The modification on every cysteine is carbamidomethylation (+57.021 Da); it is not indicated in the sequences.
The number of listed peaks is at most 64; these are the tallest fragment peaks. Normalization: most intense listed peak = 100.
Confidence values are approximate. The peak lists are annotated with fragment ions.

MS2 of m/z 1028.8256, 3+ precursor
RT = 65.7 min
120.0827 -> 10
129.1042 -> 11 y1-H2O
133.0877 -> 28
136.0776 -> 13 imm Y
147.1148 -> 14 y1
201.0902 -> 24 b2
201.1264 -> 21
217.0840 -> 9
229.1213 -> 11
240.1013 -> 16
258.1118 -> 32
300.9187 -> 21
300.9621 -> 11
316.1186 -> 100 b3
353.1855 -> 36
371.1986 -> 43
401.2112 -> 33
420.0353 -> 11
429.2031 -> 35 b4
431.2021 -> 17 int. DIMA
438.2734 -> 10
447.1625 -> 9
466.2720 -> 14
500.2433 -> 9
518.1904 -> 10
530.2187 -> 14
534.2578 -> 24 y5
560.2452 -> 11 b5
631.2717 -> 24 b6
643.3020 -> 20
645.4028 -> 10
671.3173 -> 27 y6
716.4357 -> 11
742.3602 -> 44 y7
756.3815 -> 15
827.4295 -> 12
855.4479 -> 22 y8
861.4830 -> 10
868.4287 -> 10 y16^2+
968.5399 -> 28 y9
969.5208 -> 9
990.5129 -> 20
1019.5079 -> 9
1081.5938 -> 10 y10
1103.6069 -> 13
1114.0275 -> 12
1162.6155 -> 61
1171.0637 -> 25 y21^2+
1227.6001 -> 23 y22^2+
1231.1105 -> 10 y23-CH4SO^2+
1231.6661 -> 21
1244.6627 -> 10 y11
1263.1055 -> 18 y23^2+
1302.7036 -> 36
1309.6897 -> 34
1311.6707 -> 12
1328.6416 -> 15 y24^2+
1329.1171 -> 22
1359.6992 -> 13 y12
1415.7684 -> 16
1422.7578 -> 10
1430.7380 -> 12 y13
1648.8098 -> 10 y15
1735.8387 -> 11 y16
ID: AEDIMALDM[Oxidation]TELSSMADYILIAHGNSEK (confidence 99%)
Elemental formula: C130H210N32O48S3
Monoisotopic mass: 3083.4137 Da
Error: +13.4 ppm
Matched intensity: 44%
Bond coverage: 18 of 27
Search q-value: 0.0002
Species: Brochothrix thermosphacta
Neutral mass: 3083.455 Da
Order not fixed by the main ion series: A1-E2, D8-L12, S14-M15, G24-E27

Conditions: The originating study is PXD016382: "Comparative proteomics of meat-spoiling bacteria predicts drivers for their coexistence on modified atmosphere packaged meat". Recorded for this sample: material: bacterial cells; medium: meat simulation medium; time: exponential growth phase. Protein cleavage by trypsin. For these measurements the instrument was Q Exactive HF-X and fragmentation was done by HCD.